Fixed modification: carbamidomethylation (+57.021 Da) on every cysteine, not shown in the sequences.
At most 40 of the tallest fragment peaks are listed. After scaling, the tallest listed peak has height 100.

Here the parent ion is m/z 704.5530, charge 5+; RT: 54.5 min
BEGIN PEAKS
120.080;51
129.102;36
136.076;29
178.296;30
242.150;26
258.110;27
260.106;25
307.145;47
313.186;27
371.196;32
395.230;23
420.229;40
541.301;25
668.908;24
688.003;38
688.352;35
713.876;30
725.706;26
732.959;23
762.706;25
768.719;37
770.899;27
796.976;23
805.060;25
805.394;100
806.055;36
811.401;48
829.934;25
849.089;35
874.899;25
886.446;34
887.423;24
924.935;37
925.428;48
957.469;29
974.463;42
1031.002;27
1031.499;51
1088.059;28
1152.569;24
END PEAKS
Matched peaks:
307.145	y2 +CK
420.229	y3 +I
924.935	y16^2+
974.463	y17^2+ +V
1031.002	y18^2+ +L
313.186	b3 +QAL
541.301	b5 +VE
129.102	y1-H2O
395.230	b4-NH3
887.423	b8-NH3
957.469	b9-H2O
371.196	IQE internal
120.080	immonium F
925.428	y16^2+ isotope
1031.499	y18^2+ isotope
Proposed peptide: QALVEFDTAIQEILVTHWHSDHSGGIVDICK (60%)
Observed mass: 3517.729 Da

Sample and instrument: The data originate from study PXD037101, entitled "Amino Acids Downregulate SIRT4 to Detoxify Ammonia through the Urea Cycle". The sample was obtained from Mus musculus. Sample conditions: material: liver; extract: carbamyl-lysine peptide immunoenrichment. Cleavage enzyme: trypsin. The instrument in this experiment was Orbitrap Fusion Lumos; ions were fragmented by HCD.